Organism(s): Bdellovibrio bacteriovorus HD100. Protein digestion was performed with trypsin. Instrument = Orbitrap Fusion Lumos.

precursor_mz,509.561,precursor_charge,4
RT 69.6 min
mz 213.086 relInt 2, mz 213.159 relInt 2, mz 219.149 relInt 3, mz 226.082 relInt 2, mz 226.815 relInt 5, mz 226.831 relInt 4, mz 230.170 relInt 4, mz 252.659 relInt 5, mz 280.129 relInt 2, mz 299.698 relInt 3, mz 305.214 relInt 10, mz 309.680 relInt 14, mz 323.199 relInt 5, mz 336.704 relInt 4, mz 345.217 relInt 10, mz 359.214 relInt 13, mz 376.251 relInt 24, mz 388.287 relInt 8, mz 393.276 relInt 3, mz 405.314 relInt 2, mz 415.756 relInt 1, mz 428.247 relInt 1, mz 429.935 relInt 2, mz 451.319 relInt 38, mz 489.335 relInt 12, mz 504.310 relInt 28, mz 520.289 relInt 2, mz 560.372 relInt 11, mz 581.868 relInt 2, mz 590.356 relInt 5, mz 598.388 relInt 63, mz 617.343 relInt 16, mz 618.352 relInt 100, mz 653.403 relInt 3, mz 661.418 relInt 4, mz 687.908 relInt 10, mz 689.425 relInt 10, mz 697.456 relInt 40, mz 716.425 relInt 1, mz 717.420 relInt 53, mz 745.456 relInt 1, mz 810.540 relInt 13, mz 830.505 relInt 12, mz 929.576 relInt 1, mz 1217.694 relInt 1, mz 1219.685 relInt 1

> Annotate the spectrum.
[(520.29, "y4"), (617.34, "y5"), (581.87, "y7^2"), (687.91, "y9^2"), (376.25, "b1"), (489.34, "b2"), (560.37, "b3"), (661.42, "b4"), (653.40, "b7^2"), (305.21, "tag ion")]

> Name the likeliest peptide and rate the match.
[+304.2071]-AIATPDK[+304.2071]LPMTIR 0.99
Probable co-eluting peptide: [+304.2071]-AQNVIVFK[+304.2071] [z=3] - y1 451.32, b2 504.31, y2 598.39, b3 618.35, y3 697.46, b4 717.42, y4 810.54, b5 830.51, b6 929.58